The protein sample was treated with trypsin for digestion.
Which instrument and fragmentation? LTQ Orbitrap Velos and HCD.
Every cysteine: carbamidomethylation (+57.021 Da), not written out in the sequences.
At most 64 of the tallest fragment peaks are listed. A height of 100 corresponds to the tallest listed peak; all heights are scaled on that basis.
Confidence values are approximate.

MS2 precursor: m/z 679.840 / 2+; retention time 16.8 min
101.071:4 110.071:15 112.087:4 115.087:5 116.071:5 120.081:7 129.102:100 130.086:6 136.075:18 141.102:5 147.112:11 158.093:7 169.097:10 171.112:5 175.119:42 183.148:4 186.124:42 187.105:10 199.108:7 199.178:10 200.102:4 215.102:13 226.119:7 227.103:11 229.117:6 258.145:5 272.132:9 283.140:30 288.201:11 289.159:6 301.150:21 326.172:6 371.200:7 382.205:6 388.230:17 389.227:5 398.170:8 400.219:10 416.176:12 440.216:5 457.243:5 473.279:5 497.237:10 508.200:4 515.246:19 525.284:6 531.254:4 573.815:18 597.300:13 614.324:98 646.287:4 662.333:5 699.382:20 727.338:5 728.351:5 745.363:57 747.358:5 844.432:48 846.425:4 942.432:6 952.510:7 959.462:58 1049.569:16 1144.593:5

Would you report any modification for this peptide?
Nope.

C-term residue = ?
Arginine, i.e. R.

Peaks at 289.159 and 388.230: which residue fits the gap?
Here the gap is 99.071, a match for valine (V) with its residue mass of 99.068.

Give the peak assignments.
112.09 -> imm. R-NH3; 158.09 -> y1-NH3; 175.12 -> y1; 186.12 -> internal GK; 187.11 -> a2; 199.11 -> internal PE-CO; 215.10 -> b2; 227.10 -> internal PE; 229.12 -> internal EV; 272.13 -> y2-NH3; 289.16 -> y2; 301.15 -> internal DGK; 326.17 -> internal PEV; 371.20 -> y3-NH3; 382.21 -> b4-H2O; 388.23 -> y3; 400.22 -> b4; 416.18 -> internal DGKD; 440.22 -> internal PEVN; 497.24 -> b5-H2O; 515.25 -> b5; 597.30 -> y5-NH3; 727.34 -> b7-H2O; 745.36 -> b7; 844.43 -> y7; 942.43 -> y8-NH3; 959.46 -> y8

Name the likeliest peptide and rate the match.
VDGKDVMPEVNR (high, 99%)

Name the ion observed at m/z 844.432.
The ion at m/z 844.432 is y7, corresponding to the last 7 residues (VMPEVNR), charge 1+.

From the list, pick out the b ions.
b2, b4, b5 and b7.